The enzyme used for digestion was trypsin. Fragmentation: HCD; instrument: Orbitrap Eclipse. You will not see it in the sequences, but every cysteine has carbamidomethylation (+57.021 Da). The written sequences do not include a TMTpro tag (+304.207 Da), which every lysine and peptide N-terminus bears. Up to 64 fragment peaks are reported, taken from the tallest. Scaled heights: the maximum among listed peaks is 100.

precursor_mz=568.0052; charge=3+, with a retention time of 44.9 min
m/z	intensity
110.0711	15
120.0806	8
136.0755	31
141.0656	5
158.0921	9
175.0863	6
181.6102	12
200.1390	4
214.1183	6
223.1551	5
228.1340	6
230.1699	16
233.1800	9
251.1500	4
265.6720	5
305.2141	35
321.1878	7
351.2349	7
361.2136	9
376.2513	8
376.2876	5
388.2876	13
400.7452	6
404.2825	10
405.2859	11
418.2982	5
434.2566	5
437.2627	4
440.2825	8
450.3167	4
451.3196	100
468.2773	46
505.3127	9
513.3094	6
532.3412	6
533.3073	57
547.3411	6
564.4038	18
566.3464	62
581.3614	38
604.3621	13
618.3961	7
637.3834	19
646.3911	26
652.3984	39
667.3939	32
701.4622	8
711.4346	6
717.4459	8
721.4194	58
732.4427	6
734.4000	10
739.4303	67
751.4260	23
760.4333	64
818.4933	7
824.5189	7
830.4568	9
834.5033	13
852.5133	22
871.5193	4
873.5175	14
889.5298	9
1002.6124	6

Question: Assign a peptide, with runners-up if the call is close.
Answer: {"YIASLVNADK": 0.99}

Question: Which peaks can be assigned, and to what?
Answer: y(1) = 451.32, b(4) = 739.43, y(2) = 566.35, b(4)-H2O = 721.42, b(1) = 468.28, b(3) = 652.40, b(2) = 581.36, intact tag = 305.21, imm Y = 136.08, y(4) = 751.43, b(5) = 852.51, y(3) = 637.38, b(5)-H2O = 834.50, y(4)-NH3 = 734.40, a(1) = 440.28, a(5) = 824.52, a(4) = 711.43, internal VN = 214.12
Probable co-eluting peptide: ELGITALHIK, charge 3, m/z 568.36; its peaks: b(2) = 547.34, y(2) = 564.40, b(3) = 604.36, y(3) = 701.46, b(4) = 717.45, b(5) = 818.49, b(6) = 889.53, b(7) = 1002.61